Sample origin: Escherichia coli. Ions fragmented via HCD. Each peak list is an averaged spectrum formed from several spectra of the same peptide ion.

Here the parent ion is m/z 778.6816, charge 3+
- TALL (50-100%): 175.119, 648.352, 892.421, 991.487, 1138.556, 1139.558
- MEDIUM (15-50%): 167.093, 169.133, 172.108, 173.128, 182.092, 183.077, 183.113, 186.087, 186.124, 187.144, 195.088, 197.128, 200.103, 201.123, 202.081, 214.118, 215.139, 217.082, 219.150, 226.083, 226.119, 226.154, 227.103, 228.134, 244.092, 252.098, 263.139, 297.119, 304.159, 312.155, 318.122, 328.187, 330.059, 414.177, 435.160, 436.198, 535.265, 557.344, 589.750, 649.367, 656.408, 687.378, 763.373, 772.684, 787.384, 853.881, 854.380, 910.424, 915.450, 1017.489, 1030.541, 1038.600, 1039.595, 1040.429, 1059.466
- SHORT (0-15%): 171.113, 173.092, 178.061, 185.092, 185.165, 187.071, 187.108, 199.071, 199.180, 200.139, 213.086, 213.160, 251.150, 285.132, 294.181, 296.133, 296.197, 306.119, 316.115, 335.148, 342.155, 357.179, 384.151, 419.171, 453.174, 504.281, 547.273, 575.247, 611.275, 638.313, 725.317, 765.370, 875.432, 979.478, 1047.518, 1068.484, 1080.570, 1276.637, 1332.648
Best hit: QANSN(+0.98)LDEEGHFVEDLVTC(+57.02)R (confidence 90%) or QAN(+0.98)SNLDEEGHFVEDLVTC(+57.02)R (confidence 5%)
Localization is not certain.
PTMs: deamidation on N5 and carbamidomethylation on C19
Formula: C96H148N28O38S
Explained intensity: 41%
Bond coverage: 12 of 19
Protein match: DNA-directed RNA polymerase subunit beta (rpoB, P0A8V2)
Position in protein: 618-637
Organism: Escherichia coli
What each peak is, assuming the first: {"y1": 175.119, "y2": 335.148, "y3": 436.198, "y4": 535.265, "y5": 648.352, "y6": 763.373, "y7": 892.421, "y8": 991.487, "y9": 1138.556, "y10 2+": 638.313, "y11": 1332.648, "b2": 200.103, "y2-NH3": 318.122, "y3-NH3": 419.171, "y18-NH3 2+": 1059.466, "b2-H2O": 182.092, "b2-NH3": 183.077, "b3-H2O": 296.133, "b3-NH3": 297.119, "b4-NH3": 384.151, "b6-H2O": 611.275, "a2": 172.108, "p-H2O 3+": 772.684, "int(EEG)": 316.115, "int(DLV)": 328.187, "int(GHF)": 342.155, "int(EEGH)": 453.174, "y9 M+1": 1139.558}